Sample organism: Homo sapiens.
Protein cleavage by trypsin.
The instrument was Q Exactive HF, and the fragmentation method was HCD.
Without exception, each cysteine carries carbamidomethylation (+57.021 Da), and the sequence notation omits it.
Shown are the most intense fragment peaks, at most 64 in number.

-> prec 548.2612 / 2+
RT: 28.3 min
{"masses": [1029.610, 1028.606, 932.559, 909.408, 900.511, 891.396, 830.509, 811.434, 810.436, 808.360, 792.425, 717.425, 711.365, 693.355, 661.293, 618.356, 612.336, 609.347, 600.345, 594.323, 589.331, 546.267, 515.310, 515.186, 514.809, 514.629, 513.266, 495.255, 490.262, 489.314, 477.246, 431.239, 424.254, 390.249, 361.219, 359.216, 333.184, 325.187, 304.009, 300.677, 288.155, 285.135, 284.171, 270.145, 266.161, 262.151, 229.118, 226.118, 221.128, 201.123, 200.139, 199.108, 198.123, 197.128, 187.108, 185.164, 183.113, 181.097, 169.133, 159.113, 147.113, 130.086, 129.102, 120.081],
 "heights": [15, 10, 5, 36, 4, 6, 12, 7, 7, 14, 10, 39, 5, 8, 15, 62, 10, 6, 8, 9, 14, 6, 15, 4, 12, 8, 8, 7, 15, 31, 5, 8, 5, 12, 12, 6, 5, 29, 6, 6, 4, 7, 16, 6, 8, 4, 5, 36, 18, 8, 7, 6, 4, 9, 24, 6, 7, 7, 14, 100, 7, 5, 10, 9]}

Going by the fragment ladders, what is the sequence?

From precursor m/z 548.2612 and charge 2+, the neutral mass comes to 1094.508 Da.

y series, C-terminal end first, starting from the mass of water plus a proton (19.018):
y1 147.113: +128.095 = K
y2 284.171: +137.058 = H
y3 431.239: +147.068 = F
y4 546.267: +115.028 = D
y5 661.293: +115.026 = D
y6 808.360: +147.067 = F
y7 909.408: +101.048 = T
Between the last y ion and the whole peptide (MH+): 186.11 = a gap that could be S + V

b series from the N-terminal end, starting value H+ (1.007):
b2 187.108: +186.101 = a gap that could be S + V
b3 288.155: +101.047 = T

Sequence with mass gaps: {186.101}TFDDFHK.

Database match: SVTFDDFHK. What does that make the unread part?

186.101: SV, 186.100 by calculation
Total: 1094.503 Da calculated, 1094.508 Da from the precursor.

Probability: 99%
Assignments:
120.081 → Imm-F
129.102 → y(1)-H2O
130.086 → y(1)-NH3
147.113 → y(1)
159.113 → a(2)
187.108 → b(2)
266.161 → y(2)-H2O
270.145 → b(3)-H2O
284.171 → y(2)
288.155 → b(3)
431.239 → y(3)
515.186 → internal DDFH
546.267 → y(4)
661.293 → y(5)
808.360 → y(6)
891.396 → y(7)-H2O
909.408 → y(7)